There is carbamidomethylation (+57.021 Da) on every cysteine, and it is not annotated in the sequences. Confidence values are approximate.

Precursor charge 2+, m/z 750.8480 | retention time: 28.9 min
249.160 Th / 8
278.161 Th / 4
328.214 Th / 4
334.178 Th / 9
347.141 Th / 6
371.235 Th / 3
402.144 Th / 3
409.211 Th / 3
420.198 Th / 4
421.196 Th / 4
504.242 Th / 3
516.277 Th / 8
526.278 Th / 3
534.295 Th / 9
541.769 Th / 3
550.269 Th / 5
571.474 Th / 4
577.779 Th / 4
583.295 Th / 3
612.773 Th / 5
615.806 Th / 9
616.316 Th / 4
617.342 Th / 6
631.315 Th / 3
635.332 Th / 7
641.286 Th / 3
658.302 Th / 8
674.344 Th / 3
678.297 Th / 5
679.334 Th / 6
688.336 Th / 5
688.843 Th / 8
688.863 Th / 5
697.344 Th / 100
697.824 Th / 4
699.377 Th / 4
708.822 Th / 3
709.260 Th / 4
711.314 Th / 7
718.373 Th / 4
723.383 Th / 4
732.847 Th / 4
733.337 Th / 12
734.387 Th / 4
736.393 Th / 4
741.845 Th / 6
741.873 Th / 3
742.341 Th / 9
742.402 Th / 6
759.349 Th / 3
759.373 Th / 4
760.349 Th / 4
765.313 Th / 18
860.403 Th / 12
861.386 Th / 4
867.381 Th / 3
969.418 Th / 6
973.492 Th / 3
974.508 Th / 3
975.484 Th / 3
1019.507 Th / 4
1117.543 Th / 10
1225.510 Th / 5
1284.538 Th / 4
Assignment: unassigned

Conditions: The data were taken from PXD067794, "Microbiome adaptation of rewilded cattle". The origin of the sample is Bos taurus. Recorded for this sample: material: feces; setting: rewilded free-ranging herd, forest and coastal foraging; extract: microbial cell protein, in-gel tryptic digest. The protein sample was treated with trypsin for digestion. Recorded on timsTOF Pro.